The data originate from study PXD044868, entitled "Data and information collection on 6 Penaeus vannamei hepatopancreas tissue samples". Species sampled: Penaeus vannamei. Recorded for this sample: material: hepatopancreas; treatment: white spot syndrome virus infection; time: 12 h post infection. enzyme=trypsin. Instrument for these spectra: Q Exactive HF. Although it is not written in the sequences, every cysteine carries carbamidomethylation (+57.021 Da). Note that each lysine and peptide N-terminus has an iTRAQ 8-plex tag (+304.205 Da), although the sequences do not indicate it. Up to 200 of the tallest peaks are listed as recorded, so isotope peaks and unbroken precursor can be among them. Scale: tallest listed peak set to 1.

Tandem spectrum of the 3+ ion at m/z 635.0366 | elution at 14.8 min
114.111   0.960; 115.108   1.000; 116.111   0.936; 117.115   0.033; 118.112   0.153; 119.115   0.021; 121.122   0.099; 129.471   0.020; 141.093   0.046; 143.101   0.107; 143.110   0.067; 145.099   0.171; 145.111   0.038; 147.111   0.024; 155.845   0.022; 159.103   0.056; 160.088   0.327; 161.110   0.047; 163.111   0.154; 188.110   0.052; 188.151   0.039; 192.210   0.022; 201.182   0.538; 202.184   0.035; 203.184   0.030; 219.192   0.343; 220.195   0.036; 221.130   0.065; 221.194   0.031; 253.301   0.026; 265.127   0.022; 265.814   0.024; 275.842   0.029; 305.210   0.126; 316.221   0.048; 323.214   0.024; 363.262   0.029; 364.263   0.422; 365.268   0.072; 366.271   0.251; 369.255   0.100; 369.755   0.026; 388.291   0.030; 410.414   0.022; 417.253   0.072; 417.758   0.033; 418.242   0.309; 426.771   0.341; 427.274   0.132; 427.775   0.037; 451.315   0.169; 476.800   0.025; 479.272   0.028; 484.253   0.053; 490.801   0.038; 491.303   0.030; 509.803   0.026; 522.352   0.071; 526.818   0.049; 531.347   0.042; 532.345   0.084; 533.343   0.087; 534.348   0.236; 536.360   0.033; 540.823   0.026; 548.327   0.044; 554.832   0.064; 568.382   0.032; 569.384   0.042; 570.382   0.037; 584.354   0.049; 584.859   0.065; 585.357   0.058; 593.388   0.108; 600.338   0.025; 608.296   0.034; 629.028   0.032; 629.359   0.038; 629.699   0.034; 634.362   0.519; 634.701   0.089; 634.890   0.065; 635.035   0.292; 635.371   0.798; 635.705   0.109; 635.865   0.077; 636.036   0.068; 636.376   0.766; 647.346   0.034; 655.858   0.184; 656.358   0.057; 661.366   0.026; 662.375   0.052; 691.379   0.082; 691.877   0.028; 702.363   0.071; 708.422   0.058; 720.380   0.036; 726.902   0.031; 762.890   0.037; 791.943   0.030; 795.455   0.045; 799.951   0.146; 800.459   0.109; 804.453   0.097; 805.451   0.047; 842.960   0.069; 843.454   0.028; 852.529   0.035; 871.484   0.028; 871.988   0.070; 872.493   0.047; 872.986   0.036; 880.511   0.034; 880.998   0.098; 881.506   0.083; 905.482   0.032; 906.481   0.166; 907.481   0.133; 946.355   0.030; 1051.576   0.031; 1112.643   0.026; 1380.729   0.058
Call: KDQQSDAAK
Match probability: 99%
PTMs: only the fixed ones; Elemental formula: C60[13C]21H139N22[15N]3O26; Theoretical neutral mass: 1902.0939 Da; Precursor mass error: -3.1 ppm; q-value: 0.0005
Interpreted peaks:
* 451.315 = y1
* 522.352 = y2
* 593.388 = y3
* 708.422 = y4
* 795.455 = y5
* 1051.576 = y7
* 369.255 = b1(2+)
* 852.529 = b2
* 426.771 = b2(2+)
* 490.801 = b3(2+)
* 554.832 = b4(2+)
* 655.858 = b6(2+)
* 691.379 = b7(2+)
* 726.902 = b8(2+)
* 905.482 = y6-18
* 906.481 = y6-17
* 647.346 = b6-17(2+)
* 629.028 = p-18(3+)
* 635.035 = p(3+)
* 305.210 = cleaved tag
* 114.111 = tag reporter
* 115.108 = tag reporter
* 116.111 = tag reporter
* 117.115 = tag reporter
* 118.112 = tag reporter
* 119.115 = tag reporter
* 121.122 = tag reporter
* 369.755 = b1(2+) iso1
* 427.274 = b2(2+) iso1
* 427.775 = b2(2+) iso2
* 491.303 = b3(2+) iso1
* 629.359 = p-18(3+) iso1
* 656.358 = b6(2+) iso1
* 691.877 = b7(2+) iso1
* 907.481 = y6-17 iso1